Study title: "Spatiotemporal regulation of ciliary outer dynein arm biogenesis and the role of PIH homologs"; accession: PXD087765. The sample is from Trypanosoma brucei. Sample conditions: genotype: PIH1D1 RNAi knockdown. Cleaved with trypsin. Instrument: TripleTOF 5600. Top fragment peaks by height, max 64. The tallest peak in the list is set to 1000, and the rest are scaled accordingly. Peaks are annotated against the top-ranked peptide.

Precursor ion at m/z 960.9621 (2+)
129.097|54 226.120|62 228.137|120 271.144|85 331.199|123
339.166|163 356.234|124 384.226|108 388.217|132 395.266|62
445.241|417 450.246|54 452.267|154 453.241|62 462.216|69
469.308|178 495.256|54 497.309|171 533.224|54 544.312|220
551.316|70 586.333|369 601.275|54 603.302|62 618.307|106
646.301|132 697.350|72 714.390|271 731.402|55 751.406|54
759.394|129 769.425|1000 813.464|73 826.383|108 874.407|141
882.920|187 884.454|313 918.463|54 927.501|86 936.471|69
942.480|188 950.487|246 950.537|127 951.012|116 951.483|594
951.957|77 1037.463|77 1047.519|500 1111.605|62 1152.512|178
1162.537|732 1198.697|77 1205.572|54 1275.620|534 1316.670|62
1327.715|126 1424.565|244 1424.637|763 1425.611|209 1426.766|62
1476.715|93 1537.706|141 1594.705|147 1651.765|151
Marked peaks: {"y3 +PSK": 331.199, "y4 +G": 388.217, "y5 +G": 445.241, "y6 +V": 544.312, "y8 +PQ": 769.425, "y9 +D": 884.454, "y10 +Y": 1047.519, "y11 +D": 1162.537, "y12 +L": 1275.620, "y13 +C[Methylthio]": 1424.637, "y14 +L": 1537.706, "y15 +G": 1594.705, "y16 +G": 1651.765, "y16 2+": 826.383, "y17 2+ +L": 882.920, "b5": 384.226, "b6 +L": 497.309, "b7 +C[Methylthio]": 646.301, "b8 +L": 759.394, "b9 +D": 874.407, "b10 +Y": 1037.463, "b11 +D": 1152.512, "b14 +PQV": 1476.715, "y8-H2O": 751.406, "a5": 356.234, "a6": 469.308, "a7": 618.307, "a8": 731.402, "precursor-H2O 2+": 951.957, "int(PQ)": 226.120, "int(QV)": 228.137}
Proposed sequence: GVLGGLC[Methylthio]LDYDPQVGGPSK (prob. 99%)
Modified residues: methylthio (MMTS) blocking on C7
Elemental formula: C83H133N21O27S2
Precursor neutral mass: 1919.910 Da
Order taken from the database: G1-V2, P12-Q13, P17-K19